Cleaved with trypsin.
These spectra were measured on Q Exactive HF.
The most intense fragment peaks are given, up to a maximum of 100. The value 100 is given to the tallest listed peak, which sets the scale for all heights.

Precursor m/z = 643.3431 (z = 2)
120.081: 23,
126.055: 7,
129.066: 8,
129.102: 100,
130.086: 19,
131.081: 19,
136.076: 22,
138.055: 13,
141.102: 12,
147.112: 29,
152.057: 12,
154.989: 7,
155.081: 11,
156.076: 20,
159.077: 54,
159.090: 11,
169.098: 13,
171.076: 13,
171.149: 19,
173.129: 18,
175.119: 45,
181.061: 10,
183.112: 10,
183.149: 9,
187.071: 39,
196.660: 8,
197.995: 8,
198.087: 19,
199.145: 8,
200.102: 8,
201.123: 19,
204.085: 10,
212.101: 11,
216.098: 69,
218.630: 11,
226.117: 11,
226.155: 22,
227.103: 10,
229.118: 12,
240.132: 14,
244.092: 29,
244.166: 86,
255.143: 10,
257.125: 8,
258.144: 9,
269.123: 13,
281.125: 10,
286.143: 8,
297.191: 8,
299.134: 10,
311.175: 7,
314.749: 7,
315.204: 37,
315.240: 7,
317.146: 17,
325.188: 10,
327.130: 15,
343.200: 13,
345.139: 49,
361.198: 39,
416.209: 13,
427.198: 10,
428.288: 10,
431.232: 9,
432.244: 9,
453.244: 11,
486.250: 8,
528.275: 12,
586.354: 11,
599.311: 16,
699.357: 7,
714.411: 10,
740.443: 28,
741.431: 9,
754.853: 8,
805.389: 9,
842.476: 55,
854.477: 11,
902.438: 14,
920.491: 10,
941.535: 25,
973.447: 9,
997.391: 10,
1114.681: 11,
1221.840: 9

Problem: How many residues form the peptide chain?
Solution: Peptide length = 14 residues.

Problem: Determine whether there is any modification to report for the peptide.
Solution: Negative.

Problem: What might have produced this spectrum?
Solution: TGGEVGAQSALAPK
How sure: almost certain

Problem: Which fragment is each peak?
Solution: 129.102: y_1-18 | 130.086: y_1-17 | 131.081: a_2 | 147.112: y_1 | 159.077: b_2 | 198.087: b_3-18 | 216.098: b_3 | 226.155: y_2-18 | 244.092: int(GGE) | 244.166: y_2 | 257.125: int(GAQ) | 297.191: y_3-18 | 315.204: y_3 | 317.146: a_4 | 327.130: b_4-18 | 343.200: int(SALA) | 345.139: b_4 | 428.288: y_4 | 586.354: y_6 | 714.411: y_7 | 842.476: y_9 | 941.535: y_10

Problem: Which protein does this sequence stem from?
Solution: 60S ribosomal protein L12 (ABL_00280, A0A100I2S2, Aspergillus niger), residues 18 to 31; the same sequence is also encoded elsewhere (other genes: 4).

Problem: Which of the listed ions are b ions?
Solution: b2, b3 and b4.

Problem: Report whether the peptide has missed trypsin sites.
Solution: No, none.